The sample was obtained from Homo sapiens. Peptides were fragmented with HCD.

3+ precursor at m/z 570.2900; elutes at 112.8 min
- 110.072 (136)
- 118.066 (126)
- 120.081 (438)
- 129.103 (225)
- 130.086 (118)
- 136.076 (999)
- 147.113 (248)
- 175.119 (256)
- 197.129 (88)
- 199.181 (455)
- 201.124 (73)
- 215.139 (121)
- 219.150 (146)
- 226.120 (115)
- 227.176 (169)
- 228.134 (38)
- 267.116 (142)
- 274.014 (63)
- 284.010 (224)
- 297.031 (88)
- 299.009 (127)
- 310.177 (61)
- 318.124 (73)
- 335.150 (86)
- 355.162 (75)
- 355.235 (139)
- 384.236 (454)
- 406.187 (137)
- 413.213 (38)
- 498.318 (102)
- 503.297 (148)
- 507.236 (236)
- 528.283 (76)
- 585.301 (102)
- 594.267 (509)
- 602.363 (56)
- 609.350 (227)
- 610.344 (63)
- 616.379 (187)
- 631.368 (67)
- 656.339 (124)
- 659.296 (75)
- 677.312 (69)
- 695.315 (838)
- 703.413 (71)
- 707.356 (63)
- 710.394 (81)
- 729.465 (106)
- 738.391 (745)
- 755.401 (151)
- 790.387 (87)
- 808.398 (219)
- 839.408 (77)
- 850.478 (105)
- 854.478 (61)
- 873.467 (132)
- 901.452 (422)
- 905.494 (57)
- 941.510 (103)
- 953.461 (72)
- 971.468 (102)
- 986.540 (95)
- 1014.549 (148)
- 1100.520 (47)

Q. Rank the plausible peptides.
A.
#1 RLNPQEYLTSTAC(cam)R (90%)

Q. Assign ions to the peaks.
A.
- 136.076: imm. Y
- 175.119: y_1
- 197.129: internal-LT-H2O
- 215.139: internal-LT
- 226.120: internal-PQ
- 228.134: internal-LN
- 318.124: y_2-NH3
- 335.150: y_2
- 355.162: internal-PQE
- 384.236: b_3
- 406.187: y_3
- 507.236: y_4
- 594.267: y_5
- 609.350: b_5
- 695.315: y_6
- 710.394: a_6
- 738.391: b_6
- 790.387: y_7-H2O
- 808.398: y_7
- 901.452: b_7
- 953.461: y_8-H2O
- 971.468: y_8

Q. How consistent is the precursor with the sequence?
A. The calculated m/z equals 570.2860; accordingly, the error equals +7.0 ppm.

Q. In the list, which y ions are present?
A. y1, y2, y3, y4, y5, y6, y7 and y8.